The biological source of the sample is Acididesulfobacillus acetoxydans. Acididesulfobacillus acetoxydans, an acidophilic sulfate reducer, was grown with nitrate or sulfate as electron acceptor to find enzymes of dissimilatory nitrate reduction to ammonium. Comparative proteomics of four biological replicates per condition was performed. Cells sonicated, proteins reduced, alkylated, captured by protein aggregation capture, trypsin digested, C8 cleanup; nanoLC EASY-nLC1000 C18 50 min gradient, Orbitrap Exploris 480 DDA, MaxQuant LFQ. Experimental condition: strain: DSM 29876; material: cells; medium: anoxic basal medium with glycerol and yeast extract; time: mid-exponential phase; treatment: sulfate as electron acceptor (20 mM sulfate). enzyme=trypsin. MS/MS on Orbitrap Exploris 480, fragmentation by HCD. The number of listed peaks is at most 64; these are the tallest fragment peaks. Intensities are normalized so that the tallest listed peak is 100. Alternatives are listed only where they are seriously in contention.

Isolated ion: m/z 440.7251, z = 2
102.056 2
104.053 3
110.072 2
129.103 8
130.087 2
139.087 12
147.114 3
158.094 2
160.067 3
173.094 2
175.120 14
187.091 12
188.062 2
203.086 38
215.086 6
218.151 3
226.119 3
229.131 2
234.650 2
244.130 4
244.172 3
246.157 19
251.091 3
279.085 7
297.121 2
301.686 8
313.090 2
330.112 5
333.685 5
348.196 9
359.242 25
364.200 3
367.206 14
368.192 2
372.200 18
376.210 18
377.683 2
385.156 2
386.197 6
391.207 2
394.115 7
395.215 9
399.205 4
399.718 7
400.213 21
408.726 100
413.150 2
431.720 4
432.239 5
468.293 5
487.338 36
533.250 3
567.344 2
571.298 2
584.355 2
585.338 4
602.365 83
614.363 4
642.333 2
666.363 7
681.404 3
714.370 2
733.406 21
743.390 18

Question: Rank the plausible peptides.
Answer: M[Oxidation]MDKIAR (99%)

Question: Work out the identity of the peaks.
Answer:
y1	175.120
y2	246.157
y3	359.242
y4	487.338
y4(2+)	244.172
y5	602.365
y5(2+)	301.686
y6	733.406
y6(2+)	367.206
b2	279.085
b3	394.115
y1-NH3	158.094
y2-NH3	229.131
y5-H2O	584.355
y5-NH3	585.338
b2-CH4SO	215.086
b3-CH4SO	330.112
b5-CH4SO	571.298
b6-CH4SO	642.333
a2	251.091
precursor-CH4SO(2+)	408.726
precursor-H2O(2+)	431.720
DK internal	244.130
imm M	104.053

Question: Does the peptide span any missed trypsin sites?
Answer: The chain stayed uncut after K4, which makes 1.

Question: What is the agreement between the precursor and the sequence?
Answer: The error is +5.7 ppm relative to the theoretical m/z of 440.7226.

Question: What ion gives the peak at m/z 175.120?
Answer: The signal at m/z 175.120 corresponds to y1, namely the last residue (R), charge 1+.